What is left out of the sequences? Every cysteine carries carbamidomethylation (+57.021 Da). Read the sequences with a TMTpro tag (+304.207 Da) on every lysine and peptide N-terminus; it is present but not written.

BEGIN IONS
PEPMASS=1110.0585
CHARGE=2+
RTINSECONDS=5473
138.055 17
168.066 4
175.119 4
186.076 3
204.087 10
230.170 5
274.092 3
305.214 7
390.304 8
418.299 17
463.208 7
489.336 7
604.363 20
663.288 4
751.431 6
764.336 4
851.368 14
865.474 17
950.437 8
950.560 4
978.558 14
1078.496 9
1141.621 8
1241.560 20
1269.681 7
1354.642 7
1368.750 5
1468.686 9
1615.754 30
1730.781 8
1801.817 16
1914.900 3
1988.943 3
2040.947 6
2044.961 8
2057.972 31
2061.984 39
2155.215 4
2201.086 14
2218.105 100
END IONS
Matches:
* LADFNIYQVSTAEQCR [almost certain, 99%]
Theoretical neutral mass: 2218.1013 Da; Precursor mass error: +0.5 ppm; Intensity explained: 51%; Cleavages seen: 13 of 15; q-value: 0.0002; Observed mass: 2218.102 Da; Residues the ladder does not order: A12-E13, Q14-C15
Annotated peaks: y1 175.119; whole tag 305.214; a1 390.304; b1 418.299; y3 463.208; b2 489.336; b3 604.363; y5 663.288; b4 751.431; y6 764.336; y7 851.368; b5 865.474; y8 950.437; a6 950.560; b6 978.558; y9 1078.496; b7 1141.621; y10 1241.560; b8 1269.681; y11 1354.642; b9 1368.750; y12 1468.686; y13 1615.754; y14 1730.781; y15 1801.817

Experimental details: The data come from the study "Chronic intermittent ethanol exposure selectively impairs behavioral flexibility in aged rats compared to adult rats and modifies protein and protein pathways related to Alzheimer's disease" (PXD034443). Sample: Rattus norvegicus. Sample details: material: hippocampus; time: young adult (8 weeks old at start); tmt mix: ethanol gavage and water gavage rats; fraction: 6. The enzyme used for digestion was trypsin. Data were collected on Q Exactive HF.